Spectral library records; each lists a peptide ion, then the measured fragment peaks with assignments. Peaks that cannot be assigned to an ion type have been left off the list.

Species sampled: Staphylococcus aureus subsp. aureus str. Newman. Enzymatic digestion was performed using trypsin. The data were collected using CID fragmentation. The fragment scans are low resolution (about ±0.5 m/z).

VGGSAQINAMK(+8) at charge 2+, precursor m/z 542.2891
pico m/z 283.16, int. 6 <b4-H2O> | pico m/z 286.21, int. 10 <y2> | pico m/z 301.16, int. 5 <b4> |
pico m/z 344.23, int. 7 <a5> | pico m/z 354.25, int. 8 <b5-H2O> | pico m/z 357.11, int. 15 <y6^2+ or y3> |
pico m/z 372.22, int. 9 <b5> | pico m/z 455.38, int. 15 <y9-H2O^2+> | pico m/z 464.23, int. 24 <y9^2+> |
pico m/z 471.32, int. 47 <y4> | pico m/z 482.31, int. 6 <b6-H2O> | pico m/z 492.80, int. 24 <y10^2+> |
pico m/z 500.27, int. 13 <b6> | pico m/z 533.34, int. 100 <prec-H2O^2+> | pico m/z 584.42, int. 53 <y5> |
pico m/z 595.38, int. 9 <b7-H2O> | pico m/z 613.40, int. 16 <b7> | pico m/z 710.41, int. 6 <b8-NH3> |
pico m/z 712.49, int. 64 <y6> | pico m/z 727.47, int. 7 <b8> | pico m/z 781.48, int. 6 <b9-NH3> |
pico m/z 783.52, int. 51 <y7> | pico m/z 798.41, int. 10 <b9> | pico m/z 870.53, int. 15 <y8> |
pico m/z 911.49, int. 6 <b10-H2O> | pico m/z 912.50, int. 6 <b10-NH3> | pico m/z 927.57, int. 37 <y9> |
pico m/z 929.53, int. 13 <b10> | pico m/z 984.59, int. 46 <y10>
Reliability: 99%

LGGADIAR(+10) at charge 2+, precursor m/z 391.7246
pico m/z 143.12, int. 3 <a2> | pico m/z 171.10, int. 22 <b2> | pico m/z 185.20, int. 2 <y1> |
pico m/z 228.21, int. 7 <b3> | pico m/z 256.15, int. 10 <y2> | pico m/z 271.19, int. 10 <a4> |
pico m/z 299.15, int. 12 <b4> | pico m/z 306.74, int. 4 <y6^2+> | pico m/z 335.26, int. 2 <y7^2+> |
pico m/z 369.30, int. 18 <y3> | pico m/z 382.84, int. 12 <prec-H2O^2+> | pico m/z 414.20, int. 10 <b5> |
pico m/z 484.34, int. 40 <y4> | pico m/z 527.34, int. 4 <b6> | pico m/z 555.39, int. 9 <y5> |
pico m/z 598.41, int. 2 <b7> | pico m/z 612.43, int. 100 <y6> | pico m/z 613.30, int. 1 <y6 iso1> |
pico m/z 669.45, int. 83 <y7> | pico m/z 670.30, int. 2 <y7 iso1>
Reliability: 99%

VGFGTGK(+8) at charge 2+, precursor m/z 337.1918
pico m/z 120.06, int. 6 <imm(F)> | pico m/z 129.05, int. 4 <a2> | pico m/z 157.07, int. 26 <b2> |
pico m/z 212.16, int. 1 <y2> | pico m/z 259.13, int. 16 <y5^2+> | pico m/z 304.19, int. 7 <b3> |
pico m/z 313.28, int. 2 <y3> | pico m/z 328.12, int. 17 <prec-H2O^2+> | pico m/z 361.24, int. 1 <b4> |
pico m/z 370.27, int. 24 <y4> | pico m/z 499.43, int. 2 <y5-H2O> | pico m/z 517.38, int. 95 <y5> |
pico m/z 574.39, int. 100 <y6>
Reliability: 99%

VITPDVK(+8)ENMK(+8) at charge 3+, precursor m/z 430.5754
pico m/z 185.11, int. 8 <a2> | pico m/z 213.11, int. 4 <b2> | pico m/z 314.21, int. 3 <b3> |
pico m/z 382.60, int. 29 <y6^2+> | pico m/z 488.79, int. 4 <y8^2+> | pico m/z 508.26, int. 6 <b5-H2O> |
pico m/z 509.25, int. 2 <b5-H2O iso1> | pico m/z 526.28, int. 3 <b5> | pico m/z 539.20, int. 100 <y9^2+> |
pico m/z 595.67, int. 14 <y10^2+>
Reliability: 99%